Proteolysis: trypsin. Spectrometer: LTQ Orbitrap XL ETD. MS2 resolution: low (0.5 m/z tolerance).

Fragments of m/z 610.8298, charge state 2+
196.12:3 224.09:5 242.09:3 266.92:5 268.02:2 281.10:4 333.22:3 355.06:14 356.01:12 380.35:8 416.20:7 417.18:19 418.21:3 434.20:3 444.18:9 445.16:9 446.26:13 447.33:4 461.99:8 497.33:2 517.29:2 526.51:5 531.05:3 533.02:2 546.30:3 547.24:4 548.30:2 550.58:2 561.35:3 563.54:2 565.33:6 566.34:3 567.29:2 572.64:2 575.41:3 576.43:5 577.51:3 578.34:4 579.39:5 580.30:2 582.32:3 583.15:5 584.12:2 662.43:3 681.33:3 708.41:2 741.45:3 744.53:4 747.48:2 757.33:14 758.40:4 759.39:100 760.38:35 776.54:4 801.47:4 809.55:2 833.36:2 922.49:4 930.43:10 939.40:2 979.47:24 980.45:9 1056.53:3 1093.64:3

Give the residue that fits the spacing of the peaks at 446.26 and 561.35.
Measured gap 115.09 versus residue mass 115.03: a match to aspartate (D).

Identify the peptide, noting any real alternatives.
QLGYPTDISVK
Reliability: 0.99

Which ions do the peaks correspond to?
224.09  b2-H2O
242.09  b2
333.22  y3
380.35  y7++
434.20  a4
444.18  b4-H2O
445.16  b4-NH3
446.26  y4
447.33  y4 13C
461.99  y8++ or b4
561.35  y5
662.43  y6
741.45  y7-H2O
757.33  b7-H2O
759.39  y7
760.38  y7 13C
922.49  y8
979.47  y9
980.45  y9 13C
1056.53  b10-H2O

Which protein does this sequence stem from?
Thiolase protein-like protein (TCDM_04889, V5BK66), residues 297 to 307.

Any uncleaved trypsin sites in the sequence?
The peptide contains none.

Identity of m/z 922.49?
m/z 922.49, ion y8, the last 8 residues (YPTDISVK), charge 1+.

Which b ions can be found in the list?
b2.